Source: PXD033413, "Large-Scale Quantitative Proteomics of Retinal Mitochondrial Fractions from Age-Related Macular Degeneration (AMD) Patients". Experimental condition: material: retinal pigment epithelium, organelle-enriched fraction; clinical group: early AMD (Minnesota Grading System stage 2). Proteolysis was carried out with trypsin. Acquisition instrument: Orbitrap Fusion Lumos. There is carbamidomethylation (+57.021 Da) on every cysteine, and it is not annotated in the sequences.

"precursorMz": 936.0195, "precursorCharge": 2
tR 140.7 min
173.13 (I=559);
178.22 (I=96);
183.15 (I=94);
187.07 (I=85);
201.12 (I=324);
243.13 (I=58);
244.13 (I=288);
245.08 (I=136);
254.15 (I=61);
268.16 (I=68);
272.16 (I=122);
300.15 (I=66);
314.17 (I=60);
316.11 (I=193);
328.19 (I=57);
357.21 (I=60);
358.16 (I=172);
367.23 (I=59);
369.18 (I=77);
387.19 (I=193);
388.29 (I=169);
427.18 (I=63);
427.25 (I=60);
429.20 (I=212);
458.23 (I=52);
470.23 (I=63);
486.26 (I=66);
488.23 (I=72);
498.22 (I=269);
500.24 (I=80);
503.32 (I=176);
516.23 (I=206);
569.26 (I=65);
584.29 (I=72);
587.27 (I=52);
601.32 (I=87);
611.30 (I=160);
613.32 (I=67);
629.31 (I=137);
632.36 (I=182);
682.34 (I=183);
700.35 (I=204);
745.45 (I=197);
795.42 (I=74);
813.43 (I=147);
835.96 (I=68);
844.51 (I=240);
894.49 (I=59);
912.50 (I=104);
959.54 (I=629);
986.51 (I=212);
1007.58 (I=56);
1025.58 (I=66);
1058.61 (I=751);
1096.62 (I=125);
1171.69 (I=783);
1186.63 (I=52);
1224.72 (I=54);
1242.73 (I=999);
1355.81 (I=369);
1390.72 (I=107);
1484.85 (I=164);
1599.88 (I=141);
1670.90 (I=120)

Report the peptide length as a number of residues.
Peptide length = 17 residues.

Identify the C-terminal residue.
K (lysine).

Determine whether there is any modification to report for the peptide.
Negative.

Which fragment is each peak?
388.29 is y3, 503.32 is y4, 632.36 is y5, 745.45 is y6, 844.51 is y7, 959.54 is y8, 1058.61 is y9, 1171.69 is y10, 1242.73 is y11, 1355.81 is y12, 1484.85 is y13, 1599.88 is y14, 1670.90 is y15, 835.96 is y15++, 201.12 is b2, 272.16 is b3, 387.19 is b4, 516.23 is b5, 629.31 is b6, 700.35 is b7, 813.43 is b8, 912.50 is b9, 1224.72 is y11-H2O, 254.15 is b3-H2O, 369.18 is b4-H2O, 498.22 is b5-H2O, 611.30 is b6-H2O, 682.34 is b7-H2O, 795.42 is b8-H2O, 894.49 is b9-H2O, 173.13 is a2, 488.23 is a5, 601.32 is a6, 187.07 is AD internal, 243.13 is EL internal, 244.13 is DK internal, 245.08 is DE internal, 300.15 is LAD internal, 314.17 is ELA internal, 316.11 is ADE internal, 328.19 is LVD internal, 357.21 is DKL internal, 358.16 is DEL internal, 427.25 is ELAL internal, 429.20 is LADE internal, 486.26 is LEDK internal

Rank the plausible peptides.
SLADELALVDVLEDKLK
Reliability: secure, 99%

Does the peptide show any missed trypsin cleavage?
Yes; the enzyme missed 1, after K15.